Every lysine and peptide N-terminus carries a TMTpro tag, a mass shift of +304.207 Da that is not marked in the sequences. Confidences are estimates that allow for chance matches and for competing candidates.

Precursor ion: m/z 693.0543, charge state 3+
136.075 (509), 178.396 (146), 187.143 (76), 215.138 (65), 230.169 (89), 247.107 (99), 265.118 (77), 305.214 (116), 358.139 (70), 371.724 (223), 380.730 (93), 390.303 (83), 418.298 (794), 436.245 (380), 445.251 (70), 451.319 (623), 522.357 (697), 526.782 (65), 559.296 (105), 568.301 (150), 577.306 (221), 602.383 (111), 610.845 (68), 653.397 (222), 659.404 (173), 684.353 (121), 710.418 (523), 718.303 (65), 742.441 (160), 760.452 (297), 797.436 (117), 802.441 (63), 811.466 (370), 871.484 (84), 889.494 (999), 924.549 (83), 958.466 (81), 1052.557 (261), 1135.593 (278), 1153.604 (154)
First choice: LPSGTEYTLTGMAK
Match probability: 99%
Molecular formula: C80[13C]14H155N17[15N]4O28S; Theoretical neutral mass: 2076.1422 Da; Intensity explained: 76%; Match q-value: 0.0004; Order not shown by the fragments: P2-S3
Interpreted peaks: 889.494 b6 | 418.298 b1 | 522.357 y2 | 451.319 y1 | 710.418 y4 | 136.075 immonium Y | 811.466 y5 | 760.452 b5 | 1135.593 b8-H2O | 1052.557 b7 | 653.397 y3 | 659.404 b4 | 742.441 b5-H2O | 1153.604 b8 | 305.214 tag ion | 602.383 b3 | 247.107 int YT-H2O | 871.484 b6-H2O | 390.303 a1 | 924.549 y6 | 265.118 int YT | 187.143 int TL-CO | 215.138 int TL

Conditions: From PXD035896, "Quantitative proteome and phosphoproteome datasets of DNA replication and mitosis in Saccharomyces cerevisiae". Organism(s): Saccharomyces cerevisiae. The sample: strain: W303; material: cells; genotype: wild type; medium: YEPD (yeast extract, peptone, glucose); method: TMT isobaric labelling. The digesting enzyme was trypsin. How were the ions fragmented? By HCD.